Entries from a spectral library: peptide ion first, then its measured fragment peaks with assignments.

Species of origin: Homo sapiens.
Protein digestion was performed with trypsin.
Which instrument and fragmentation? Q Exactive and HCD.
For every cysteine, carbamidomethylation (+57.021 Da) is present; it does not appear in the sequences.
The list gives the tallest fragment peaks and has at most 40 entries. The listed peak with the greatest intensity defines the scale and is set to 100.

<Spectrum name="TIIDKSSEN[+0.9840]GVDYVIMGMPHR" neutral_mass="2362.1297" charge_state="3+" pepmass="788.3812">
<moz>104.053 110.071 120.081 129.102 130.086 136.075 147.113 173.128 175.119 187.144 193.097 201.123 207.633 215.139 244.165 250.118 278.113 377.182 409.229 504.317 540.269 567.324 597.291 630.799 728.331 841.414 916.769 940.481 940.779 984.462 986.472 1046.468 1056.531 1099.556 1103.546 1198.627 1209.524 1218.575 1260.591 1423.651</moz>
<ab>19 20 19 40 14 86 19 64 24 71 15 32 14 42 11 11 12 17 32 10 12 18 73 15 90 100 12 29 11 11 19 32 10 17 9 14 11 17 51 12</ab>
<ann>"imm. M" "imm. H" "" "" "" "imm. Y" "" "" "y1" "a2" "" "" "" "b2" "" "" "" "" "y3" "" "y4" "" "y5" "b12^2" "y6" "y7" "" "y8" "" "" "" "" "" "" "y9" "" "" "y10" "b12" "b13"</ann>
</Spectrum>
ID confidence: 0.85